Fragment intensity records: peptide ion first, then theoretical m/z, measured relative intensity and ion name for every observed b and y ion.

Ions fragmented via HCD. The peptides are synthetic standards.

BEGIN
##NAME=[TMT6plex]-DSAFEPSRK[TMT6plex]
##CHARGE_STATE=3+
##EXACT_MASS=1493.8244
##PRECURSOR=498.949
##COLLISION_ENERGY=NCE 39
m/z  height  Annotation
266.692  2  y2^2+
310.208  2  y3^2+
345.197  31  b1
358.734  100  y4^2+
376.276  32  y1
423.256  2  y5^2+
432.229  12  b2
496.790  3  y6^2+
503.266  45  b3
532.309  4  y7^2+
560.285  4  b8^2+
575.825  49  y8^2+
650.335  35  b4
716.462  4  y4
779.377  36  b5
END

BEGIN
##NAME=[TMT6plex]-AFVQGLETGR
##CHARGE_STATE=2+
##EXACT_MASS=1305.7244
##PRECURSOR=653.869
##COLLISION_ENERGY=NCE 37
m/z  height  Annotation
175.119  56  y1
232.140  15  y2
301.207  93  b1
333.188  85  y3
448.276  86  b2
462.231  8  y4
547.344  67  b3
575.315  8  y5
632.336  45  y6
675.403  52  b4
732.424  100  b5
760.395  36  y7
845.508  45  b6
859.463  40  y8
974.551  46  b7
1006.532  70  y9
1075.599  8  b8
END

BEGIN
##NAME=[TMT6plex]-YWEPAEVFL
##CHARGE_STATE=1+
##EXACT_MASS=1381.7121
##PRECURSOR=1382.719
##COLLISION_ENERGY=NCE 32
m/z  height  Annotation
279.170  2  y2
393.234  46  b1
578.318  2  y5
579.313  34  b2
675.371  7  y6
708.355  100  b3
805.408  9  b4
876.445  16  b5
1005.488  43  b6
1104.556  19  b7
1251.625  7  b8
END